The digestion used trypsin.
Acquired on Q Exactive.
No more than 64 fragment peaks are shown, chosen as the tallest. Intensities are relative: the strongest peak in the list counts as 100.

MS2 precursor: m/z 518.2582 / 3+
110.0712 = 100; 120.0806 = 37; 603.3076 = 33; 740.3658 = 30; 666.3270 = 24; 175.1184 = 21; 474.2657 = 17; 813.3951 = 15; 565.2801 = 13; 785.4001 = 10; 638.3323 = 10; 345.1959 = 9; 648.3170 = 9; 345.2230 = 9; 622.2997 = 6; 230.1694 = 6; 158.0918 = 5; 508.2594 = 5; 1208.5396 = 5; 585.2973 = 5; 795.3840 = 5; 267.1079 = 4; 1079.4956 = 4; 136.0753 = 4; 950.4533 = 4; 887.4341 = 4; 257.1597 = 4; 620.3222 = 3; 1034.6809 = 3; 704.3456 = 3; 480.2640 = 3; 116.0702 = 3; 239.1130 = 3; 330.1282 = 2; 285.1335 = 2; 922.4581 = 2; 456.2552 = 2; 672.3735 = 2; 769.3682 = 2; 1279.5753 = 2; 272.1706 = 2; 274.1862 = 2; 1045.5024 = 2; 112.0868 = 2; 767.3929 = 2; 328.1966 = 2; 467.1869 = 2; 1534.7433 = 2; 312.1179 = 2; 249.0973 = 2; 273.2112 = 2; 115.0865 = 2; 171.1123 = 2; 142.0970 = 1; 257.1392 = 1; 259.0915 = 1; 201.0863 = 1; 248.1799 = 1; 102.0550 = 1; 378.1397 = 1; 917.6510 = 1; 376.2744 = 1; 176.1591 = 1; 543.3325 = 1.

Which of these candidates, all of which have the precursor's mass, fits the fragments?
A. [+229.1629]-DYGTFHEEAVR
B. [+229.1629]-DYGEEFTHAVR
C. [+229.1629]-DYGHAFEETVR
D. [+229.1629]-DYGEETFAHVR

Pick A, [+229.1629]-DYGTFHEEAVR.

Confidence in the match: firm
Fragment ions: 102.0550 = imm(E), 110.0712 = imm(H), 112.0868 = imm(R-NH3), 120.0806 = imm(F), 136.0753 = imm(Y), 158.0918 = y1-NH3, 171.1123 = int AV, 175.1184 = y1, 201.0863 = int EA, 230.1694 = intact tag, 239.1130 = int HE-CO, 249.0973 = int HE-H2O, 257.1392 = int FH-CO, 257.1597 = y2-NH3, 259.0915 = int EE, 267.1079 = int HE, 274.1862 = y2, 285.1335 = int FH, 312.1179 = int EEA-H2O, 328.1966 = y3-NH3, 330.1282 = int EEA, 345.1959 = b1, 345.2230 = y3, 456.2552 = y4-H2O, 467.1869 = int HEEA, 474.2657 = y4, 480.2640 = a2, 508.2594 = b2, 565.2801 = b3, 585.2973 = y5-H2O, 603.3076 = y5, 638.3323 = a4, 648.3170 = b4-H2O, 666.3270 = b4, 740.3658 = y6, 785.4001 = a5, 795.3840 = b5-H2O, 813.3951 = b5, 887.4341 = y7, 922.4581 = a6, 950.4533 = b6, 1045.5024 = y9, 1079.4956 = b7, 1208.5396 = b8, 1279.5753 = b9